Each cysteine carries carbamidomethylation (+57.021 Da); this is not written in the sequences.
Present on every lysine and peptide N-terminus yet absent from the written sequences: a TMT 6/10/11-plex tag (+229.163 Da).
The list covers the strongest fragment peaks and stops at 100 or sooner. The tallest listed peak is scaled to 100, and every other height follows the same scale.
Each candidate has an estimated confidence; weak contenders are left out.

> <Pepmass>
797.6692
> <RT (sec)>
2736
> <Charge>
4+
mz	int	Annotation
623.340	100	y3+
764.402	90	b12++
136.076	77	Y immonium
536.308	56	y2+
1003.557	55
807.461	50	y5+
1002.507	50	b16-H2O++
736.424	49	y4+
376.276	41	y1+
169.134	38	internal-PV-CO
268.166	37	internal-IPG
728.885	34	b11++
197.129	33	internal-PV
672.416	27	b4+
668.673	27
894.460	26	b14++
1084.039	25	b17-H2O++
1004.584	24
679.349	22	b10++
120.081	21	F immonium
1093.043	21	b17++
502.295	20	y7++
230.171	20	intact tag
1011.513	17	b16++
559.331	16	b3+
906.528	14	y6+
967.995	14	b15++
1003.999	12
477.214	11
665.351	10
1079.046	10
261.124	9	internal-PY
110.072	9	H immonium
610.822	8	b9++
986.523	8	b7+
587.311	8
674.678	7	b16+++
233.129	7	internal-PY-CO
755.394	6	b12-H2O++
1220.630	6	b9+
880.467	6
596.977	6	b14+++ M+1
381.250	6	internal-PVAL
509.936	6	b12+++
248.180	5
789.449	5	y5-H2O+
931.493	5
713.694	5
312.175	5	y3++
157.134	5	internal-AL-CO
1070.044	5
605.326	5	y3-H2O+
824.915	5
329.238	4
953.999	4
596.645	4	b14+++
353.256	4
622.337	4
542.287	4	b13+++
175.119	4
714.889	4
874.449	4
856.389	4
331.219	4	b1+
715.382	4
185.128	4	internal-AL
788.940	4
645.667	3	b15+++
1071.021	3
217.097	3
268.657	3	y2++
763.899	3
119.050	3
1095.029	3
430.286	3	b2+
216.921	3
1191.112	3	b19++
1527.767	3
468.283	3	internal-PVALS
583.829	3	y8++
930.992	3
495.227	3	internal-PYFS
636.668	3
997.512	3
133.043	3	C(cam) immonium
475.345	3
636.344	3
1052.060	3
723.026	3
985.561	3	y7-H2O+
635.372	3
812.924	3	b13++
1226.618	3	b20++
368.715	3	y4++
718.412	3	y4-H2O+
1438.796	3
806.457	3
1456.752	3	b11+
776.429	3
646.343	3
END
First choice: TVEIPGCPHHVAPYFSYPVALSCK (prob. 99%)
Chemical formula: C141[13C]8H225N33[15N]2O38S2; Calculated mass: 3186.6400 Da; Mass error: +2.4 ppm; Intensity explained: 79%; Cleavages seen: 20 of 23; Taxon: Rattus norvegicus; Measured neutral mass: 3186.648 Da; Residues whose order the peaks leave open: P5-C7, P8-H9

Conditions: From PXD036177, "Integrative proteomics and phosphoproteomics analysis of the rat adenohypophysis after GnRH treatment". In terms of species, the sample is from Rattus norvegicus. Sample details: material: adenohypophysis; multiplexed conditions: negative control and GnRH (gonadorelin) treated. The peptides result from digestion with trypsin. Which instrument and fragmentation? Q Exactive HF and HCD.